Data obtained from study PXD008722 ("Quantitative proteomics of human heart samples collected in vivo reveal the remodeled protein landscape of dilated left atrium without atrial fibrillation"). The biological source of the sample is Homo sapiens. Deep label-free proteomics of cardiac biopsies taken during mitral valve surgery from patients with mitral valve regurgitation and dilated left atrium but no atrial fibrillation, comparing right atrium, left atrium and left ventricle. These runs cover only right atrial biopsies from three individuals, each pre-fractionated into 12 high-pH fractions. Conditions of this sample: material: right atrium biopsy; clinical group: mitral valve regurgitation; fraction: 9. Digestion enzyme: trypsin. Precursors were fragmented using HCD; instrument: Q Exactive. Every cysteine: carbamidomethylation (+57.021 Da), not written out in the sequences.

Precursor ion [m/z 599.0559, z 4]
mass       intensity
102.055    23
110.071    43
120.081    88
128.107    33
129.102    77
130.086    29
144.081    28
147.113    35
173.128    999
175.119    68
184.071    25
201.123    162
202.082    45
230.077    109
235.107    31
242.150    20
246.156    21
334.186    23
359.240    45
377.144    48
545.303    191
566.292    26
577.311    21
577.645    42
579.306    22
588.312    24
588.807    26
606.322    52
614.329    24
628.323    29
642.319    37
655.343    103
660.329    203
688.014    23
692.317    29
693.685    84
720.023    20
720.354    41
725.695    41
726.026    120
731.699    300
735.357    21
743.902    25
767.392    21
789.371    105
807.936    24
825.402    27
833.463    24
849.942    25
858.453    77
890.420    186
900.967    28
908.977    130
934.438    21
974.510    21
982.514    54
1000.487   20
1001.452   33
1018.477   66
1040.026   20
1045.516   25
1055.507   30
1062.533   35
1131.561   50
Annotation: {"175.12": "y1", "246.16": "y2", "359.24": "y3", "545.30": "y5", "660.33": "y6", "789.37": "y7", "890.42": "y8", "1018.48": "y9", "1131.56": "y10", "743.90": "y13++", "807.94": "y14++", "858.45": "y15++", "908.98": "y16++", "606.32": "y16+++", "982.51": "y17++", "655.34": "y17+++", "1040.03": "y18++", "693.69": "y18+++", "731.70": "y19+++", "201.12": "b2", "642.32": "y6-H2O", "1001.45": "y9-NH3", "849.94": "y15-NH3++", "173.13": "a2", "202.08": "int. ND-CO", "230.08": "int. ND", "242.15": "int. LQ", "377.14": "int. NDF", "102.06": "imm. E", "120.08": "imm. F"}
Candidate: SLNDFTTQRAKLQTEN[+0.9840]GELAR 99%
Mods: deamidation on N16
Theoretical neutral mass: 2392.1983 Da
Precursor error: -1.6 ppm
Share of listed intensity explained: 76%
Cleavages seen: 16 of 20
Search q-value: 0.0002
Species: Homo sapiens
Order taken from the database: S1-L2, R9-K11, G17-E18